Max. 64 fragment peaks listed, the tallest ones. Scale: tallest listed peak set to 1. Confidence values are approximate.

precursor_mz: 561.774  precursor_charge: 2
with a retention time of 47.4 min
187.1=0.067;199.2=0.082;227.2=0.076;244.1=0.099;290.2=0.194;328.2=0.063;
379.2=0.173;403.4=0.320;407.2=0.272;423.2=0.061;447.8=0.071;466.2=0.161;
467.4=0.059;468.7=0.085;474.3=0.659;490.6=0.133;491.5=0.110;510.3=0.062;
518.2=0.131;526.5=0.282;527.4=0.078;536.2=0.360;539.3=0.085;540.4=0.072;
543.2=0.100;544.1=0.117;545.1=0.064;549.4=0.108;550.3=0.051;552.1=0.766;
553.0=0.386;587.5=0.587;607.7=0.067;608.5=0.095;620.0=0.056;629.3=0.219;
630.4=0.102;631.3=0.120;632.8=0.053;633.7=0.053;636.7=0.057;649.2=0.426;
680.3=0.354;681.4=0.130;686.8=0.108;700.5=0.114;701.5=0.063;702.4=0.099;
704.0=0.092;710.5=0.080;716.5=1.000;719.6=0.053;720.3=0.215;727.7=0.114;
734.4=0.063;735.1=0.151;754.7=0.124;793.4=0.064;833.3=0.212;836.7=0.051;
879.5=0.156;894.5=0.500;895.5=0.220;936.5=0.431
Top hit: DAGYEIALDR (0.99)
Molecular formula: C48H75N13O18
Intensity explained: 48%
Backbone bonds with an ion: 7 of 9
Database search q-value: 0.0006
Observed mass: 1121.533 Da
Order not shown by the fragments: D1-A2, D9-R10
Labelled peaks:
mz,ion
187.1,b2
244.1,b3
290.2,y2
379.2,a4
403.4,y3
407.2,b4
468.7,y8^2
474.3,y4
518.2,b5-18
536.2,b5
587.5,y5
631.3,b6-18
649.2,b6
702.4,b7-18
716.5,y6
720.3,b7
833.3,b8
879.5,y7
936.5,y8

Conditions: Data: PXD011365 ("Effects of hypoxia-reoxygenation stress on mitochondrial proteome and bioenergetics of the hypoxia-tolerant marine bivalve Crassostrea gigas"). Organism: Magallana gigas. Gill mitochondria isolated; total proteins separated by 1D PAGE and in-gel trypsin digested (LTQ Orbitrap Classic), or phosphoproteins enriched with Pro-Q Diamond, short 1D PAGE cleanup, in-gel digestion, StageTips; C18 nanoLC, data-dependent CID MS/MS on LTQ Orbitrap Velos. Conditions of this sample: material: gill mitochondria. Digestion protease: trypsin. Note that fragmentation was by CID. Fragment m/z values are accurate only to about 0.5.